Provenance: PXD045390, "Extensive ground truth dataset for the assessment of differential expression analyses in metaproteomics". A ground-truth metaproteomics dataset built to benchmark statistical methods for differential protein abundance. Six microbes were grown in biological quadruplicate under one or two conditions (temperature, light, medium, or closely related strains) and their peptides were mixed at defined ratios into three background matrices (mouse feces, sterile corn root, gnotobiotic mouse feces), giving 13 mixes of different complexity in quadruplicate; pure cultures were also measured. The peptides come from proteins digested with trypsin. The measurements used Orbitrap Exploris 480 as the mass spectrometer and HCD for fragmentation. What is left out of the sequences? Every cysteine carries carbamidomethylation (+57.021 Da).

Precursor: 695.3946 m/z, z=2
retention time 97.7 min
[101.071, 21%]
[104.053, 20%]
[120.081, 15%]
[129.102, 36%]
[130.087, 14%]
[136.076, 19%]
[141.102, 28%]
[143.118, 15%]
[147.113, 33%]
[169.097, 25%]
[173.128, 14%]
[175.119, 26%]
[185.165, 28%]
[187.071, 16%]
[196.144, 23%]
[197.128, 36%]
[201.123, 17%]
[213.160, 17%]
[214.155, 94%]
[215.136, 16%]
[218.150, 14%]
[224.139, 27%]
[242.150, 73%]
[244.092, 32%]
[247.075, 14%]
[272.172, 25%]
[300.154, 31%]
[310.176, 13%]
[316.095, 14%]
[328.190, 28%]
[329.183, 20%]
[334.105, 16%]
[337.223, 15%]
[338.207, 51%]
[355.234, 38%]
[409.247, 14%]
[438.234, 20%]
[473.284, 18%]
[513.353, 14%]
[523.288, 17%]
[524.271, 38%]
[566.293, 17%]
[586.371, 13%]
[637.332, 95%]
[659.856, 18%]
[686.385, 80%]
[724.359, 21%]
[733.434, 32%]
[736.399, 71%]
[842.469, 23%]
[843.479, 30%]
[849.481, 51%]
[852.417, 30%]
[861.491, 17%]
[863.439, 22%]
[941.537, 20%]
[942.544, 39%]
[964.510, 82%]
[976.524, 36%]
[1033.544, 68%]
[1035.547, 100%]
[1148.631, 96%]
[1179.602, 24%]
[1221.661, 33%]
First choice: QLLADLVAQQYK - 0.99
Mods: none; Chemical formula: C63H104N16O19; Monoisotopic mass: 1388.7664 Da; Precursor error: +6.0 ppm; Explained intensity: 59%; Bonds covered: 10 of 11; Order not shown by the fragments: Q1-L2
Peak labels:
a1 101.071
y1-H2O 129.102
y1-NH3 130.087
imm Y 136.076
y1 147.113
int. LV-CO 185.165
int. AD 187.071
int. LV 213.160
a2 214.155
b2-H2O 224.139
b2 242.150
int. LAD 300.154
y2 310.176
b3-H2O 337.223
b3-NH3 338.207
b3 355.234
b4-NH3 409.247
y3 438.234
b5-H2O 523.288
b5-NH3 524.271
y4 566.293
y5 637.332
parent-H2O 2+ 686.385
y6 736.399
y7 849.481
y8 964.510
y9 1035.547
y10 1148.631